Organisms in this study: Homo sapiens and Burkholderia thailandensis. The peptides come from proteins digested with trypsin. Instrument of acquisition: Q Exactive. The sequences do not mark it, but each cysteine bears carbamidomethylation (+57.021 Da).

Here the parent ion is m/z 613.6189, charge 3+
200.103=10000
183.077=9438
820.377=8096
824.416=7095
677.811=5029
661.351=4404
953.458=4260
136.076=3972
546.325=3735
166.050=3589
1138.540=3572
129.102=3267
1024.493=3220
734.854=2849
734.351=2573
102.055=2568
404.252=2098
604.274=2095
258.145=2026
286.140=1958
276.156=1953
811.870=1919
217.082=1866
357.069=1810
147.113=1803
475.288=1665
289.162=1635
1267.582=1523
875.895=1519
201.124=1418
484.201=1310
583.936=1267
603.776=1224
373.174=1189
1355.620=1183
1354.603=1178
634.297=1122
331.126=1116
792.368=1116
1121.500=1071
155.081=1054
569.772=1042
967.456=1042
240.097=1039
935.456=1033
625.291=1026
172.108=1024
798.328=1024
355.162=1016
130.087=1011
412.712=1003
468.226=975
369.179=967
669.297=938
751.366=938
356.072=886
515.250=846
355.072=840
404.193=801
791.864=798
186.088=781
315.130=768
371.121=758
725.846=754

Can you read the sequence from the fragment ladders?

Given a precursor m/z of 613.6189 and a charge of 3+, the neutral mass equals 1837.835 Da.

We read the y series from the C-terminus, starting from water plus a proton (19.018):
y1 147.113: +128.095 = K
y2 276.156: +129.043 = E
y3 404.252: +128.096 = K
y4 475.288: +71.036 = A
y5 546.325: +71.037 = A
y6 661.351: +115.026 = D
y7 824.416: +163.065 = Y
y8 953.458: +129.042 = E
y9 1024.493: +71.035 = A
y10 1138.540: +114.047 = N
y11 1267.582: +129.042 = E
y12 1354.603: +87.021 = S
Whole peptide (MH+) minus the last y ion: 484.24 = a gap that this step does not resolve

From these steps alone: {484.24}SENAEYDAAKEK.

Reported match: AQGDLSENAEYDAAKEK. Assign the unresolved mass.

484.24 Da is AQGDL, whose residues add up to 484.228.
Peptide mass: 1837.833 Da (calculated).

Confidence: secure
Peak annotations:
* 102.055 = E immonium
* 129.102 = y1-H2O
* 130.087 = y1-NH3
* 136.076 = Y immonium
* 147.113 = y1
* 172.108 = a2
* 183.077 = b2-NH3
* 186.088 = int. QG
* 200.103 = b2
* 201.124 = int. LS
* 217.082 = int. SE
* 240.097 = b3-NH3
* 258.145 = y2-H2O
* 276.156 = y2
* 286.140 = int. GDL
* 315.130 = int. ENA
* 331.126 = int. SEN
* 373.174 = int. GDLS
* 404.252 = y3
* 412.712 = y7²⁺
* 468.226 = y8-H2O²⁺
* 475.288 = y4
* 546.325 = y5
* 569.772 = y10²⁺
* 625.291 = y11-H2O²⁺
* 634.297 = y11²⁺
* 661.351 = y6
* 669.297 = y12-NH3²⁺
* 677.811 = y12²⁺
* 725.846 = y13-NH3²⁺
* 734.351 = y13²⁺
* 734.854 = y13²⁺ M+1
* 791.864 = y14²⁺
* 792.368 = y14²⁺ M+1
* 798.328 = b8-NH3
* 811.870 = y15-NH3²⁺
* 820.377 = y15²⁺
* 824.416 = y7
* 875.895 = y16-NH3²⁺
* 935.456 = y8-H2O
* 953.458 = y8
* 1024.493 = y9
* 1138.540 = y10
* 1267.582 = y11
* 1354.603 = y12